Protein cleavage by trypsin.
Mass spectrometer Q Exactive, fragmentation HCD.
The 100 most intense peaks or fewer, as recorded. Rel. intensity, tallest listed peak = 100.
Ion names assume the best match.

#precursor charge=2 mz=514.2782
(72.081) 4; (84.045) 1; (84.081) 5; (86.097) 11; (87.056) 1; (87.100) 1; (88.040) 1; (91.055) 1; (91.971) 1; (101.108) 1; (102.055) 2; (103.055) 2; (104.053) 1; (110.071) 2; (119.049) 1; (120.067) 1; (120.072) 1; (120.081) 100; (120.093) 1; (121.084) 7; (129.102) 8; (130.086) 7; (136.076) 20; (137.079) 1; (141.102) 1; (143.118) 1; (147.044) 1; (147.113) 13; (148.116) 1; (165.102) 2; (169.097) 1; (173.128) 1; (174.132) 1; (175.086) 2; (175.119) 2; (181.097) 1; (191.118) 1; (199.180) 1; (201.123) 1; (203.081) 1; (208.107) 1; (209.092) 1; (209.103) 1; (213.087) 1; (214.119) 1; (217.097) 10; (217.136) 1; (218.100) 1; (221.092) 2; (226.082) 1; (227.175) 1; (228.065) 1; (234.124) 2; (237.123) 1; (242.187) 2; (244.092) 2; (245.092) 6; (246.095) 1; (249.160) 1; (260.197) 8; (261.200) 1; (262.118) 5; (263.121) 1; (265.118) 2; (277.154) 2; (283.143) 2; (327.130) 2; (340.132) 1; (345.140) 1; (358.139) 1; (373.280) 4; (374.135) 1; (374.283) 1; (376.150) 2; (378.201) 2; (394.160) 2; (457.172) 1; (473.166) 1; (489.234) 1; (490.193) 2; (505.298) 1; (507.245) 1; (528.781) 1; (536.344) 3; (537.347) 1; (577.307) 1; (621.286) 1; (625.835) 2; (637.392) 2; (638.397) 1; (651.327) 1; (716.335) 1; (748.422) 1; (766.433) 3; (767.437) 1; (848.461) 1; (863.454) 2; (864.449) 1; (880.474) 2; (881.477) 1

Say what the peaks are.
- 84.045: E-H2O immonium
- 84.081: K-NH3 immonium
- 86.097: L/I immonium
- 87.056: N immonium
- 87.100: L/I immonium 13C
- 101.108: K immonium
- 102.055: E immonium
- 120.081: F immonium
- 121.084: F immonium 13C
- 129.102: y1-H2O
- 130.086: y1-NH3
- 136.076: Y immonium
- 137.079: Y immonium 13C
- 147.113: y1
- 148.116: y1 13C
- 199.180: LL-CO internal
- 226.082: NE-H2O internal
- 227.175: LL internal
- 234.124: a2
- 237.123: TY-CO internal
- 242.187: y2-H2O
- 244.092: NE internal
- 245.092: b2-NH3
- 246.095: b2-NH3 13C
- 249.160: YL-CO internal
- 260.197: y2
- 261.200: y2 13C
- 262.118: b2
- 263.121: b2 13C
- 265.118: TY internal
- 277.154: YL internal
- 327.130: NET-H2O internal
- 345.140: NET internal
- 373.280: y3
- 374.135: b3-NH3
- 374.283: y3 13C
- 376.150: ETY-H2O internal
- 378.201: TYL internal
- 394.160: ETY internal
- 507.245: ETYL internal
- 536.344: y4
- 537.347: y4 13C
- 637.392: y5
- 638.397: y5 13C
- 748.422: y6-H2O
- 766.433: y6
- 767.437: y6 13C
- 863.454: y7-NH3
- 880.474: y7
- 881.477: y7 13C

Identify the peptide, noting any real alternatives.
FNETYLLK
Match confidence: near certain
Also possible: none

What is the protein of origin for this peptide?
Flagellin (flaA, O31059, Butyrivibrio fibrisolvens), residues 130 to 137 (shared; other genes: 3).

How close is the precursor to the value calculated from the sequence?
m/z (calc) = 514.2766; error = +3.2 ppm.

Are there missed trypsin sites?
Missed sites: 0.